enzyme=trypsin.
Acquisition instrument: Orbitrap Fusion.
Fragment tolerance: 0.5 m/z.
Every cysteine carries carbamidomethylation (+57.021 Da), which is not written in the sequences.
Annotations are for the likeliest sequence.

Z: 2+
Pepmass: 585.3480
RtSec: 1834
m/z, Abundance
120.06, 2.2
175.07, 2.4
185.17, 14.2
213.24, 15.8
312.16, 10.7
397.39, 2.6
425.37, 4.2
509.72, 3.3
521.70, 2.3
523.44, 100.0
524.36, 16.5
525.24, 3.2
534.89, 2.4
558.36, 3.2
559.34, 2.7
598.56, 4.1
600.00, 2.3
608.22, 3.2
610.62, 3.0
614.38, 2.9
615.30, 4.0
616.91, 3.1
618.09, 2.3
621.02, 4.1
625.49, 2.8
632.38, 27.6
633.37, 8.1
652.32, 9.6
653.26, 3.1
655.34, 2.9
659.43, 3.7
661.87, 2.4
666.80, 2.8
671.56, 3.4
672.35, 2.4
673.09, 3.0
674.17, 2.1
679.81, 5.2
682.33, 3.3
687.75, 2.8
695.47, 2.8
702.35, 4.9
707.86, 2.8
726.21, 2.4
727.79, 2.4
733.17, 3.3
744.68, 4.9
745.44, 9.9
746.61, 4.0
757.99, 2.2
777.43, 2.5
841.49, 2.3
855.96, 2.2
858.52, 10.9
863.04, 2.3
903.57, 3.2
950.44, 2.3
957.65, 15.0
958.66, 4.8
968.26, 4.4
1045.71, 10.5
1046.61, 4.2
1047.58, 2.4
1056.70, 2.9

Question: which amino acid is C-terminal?
Arginine, i.e. R.

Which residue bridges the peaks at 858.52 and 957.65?
The spacing comes out at 99.13. That corresponds to valine (V), residue mass 99.07.

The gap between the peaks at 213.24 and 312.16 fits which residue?
The spacing comes out at 98.92. That corresponds to valine (V), residue mass 99.07.

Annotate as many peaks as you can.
[(632.38, "y6"), (745.44, "y7"), (858.52, "y8"), (957.65, "y9"), (1056.70, "y10"), (213.24, "b2"), (312.16, "b3"), (425.37, "b4"), (614.38, "y6-18"), (615.30, "y6-17"), (841.49, "y8-17"), (185.17, "a2"), (397.39, "a4"), (633.37, "y6 isotope"), (746.61, "y7 isotope"), (958.66, "y9 isotope")]

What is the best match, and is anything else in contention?
IVVILPSSGER [confident]

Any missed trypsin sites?
None present.

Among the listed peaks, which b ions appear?
b2, b3 and b4.

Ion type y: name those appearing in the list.
y6, y7, y8, y9 and y10.